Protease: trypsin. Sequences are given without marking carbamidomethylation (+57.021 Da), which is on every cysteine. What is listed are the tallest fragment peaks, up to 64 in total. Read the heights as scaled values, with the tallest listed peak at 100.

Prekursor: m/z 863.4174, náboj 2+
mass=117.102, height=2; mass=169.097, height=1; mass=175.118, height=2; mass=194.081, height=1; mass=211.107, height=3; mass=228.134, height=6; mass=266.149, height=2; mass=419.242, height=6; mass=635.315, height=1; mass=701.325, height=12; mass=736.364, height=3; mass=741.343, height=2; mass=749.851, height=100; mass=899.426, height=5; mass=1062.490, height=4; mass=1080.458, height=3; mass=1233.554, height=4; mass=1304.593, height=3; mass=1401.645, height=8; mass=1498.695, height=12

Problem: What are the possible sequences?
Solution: VQPPAGNYYTTDMLR
ID confidence: 99%

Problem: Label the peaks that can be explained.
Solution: 175.118: y1 +R | 419.242: y3 +ML | 635.315: y5 +TD | 736.364: y6 +T | 899.426: y7 +Y | 1062.490: y8 +Y | 1233.554: y10 +GN | 1304.593: y11 +A | 1401.645: y12 +P | 701.325: y12^2 | 1498.695: y13 +P | 749.851: y13^2 | 228.134: b2 +VQ | 741.343: y13-17^2 | 211.107: b2-17 | 169.097: internal PA | 266.149: internal PPA

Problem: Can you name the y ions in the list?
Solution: y1, y3, y5, y6, y7, y8, y10, y11, y12 and y13.

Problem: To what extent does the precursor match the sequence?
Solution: The theoretical value, m/z 863.4169, yields a relative error of +0.6 ppm.

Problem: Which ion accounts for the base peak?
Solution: The identity of the m/z 749.851 peak is y13^2: the last 13 residues (PPAGNYYTTDMLR), charge 2+.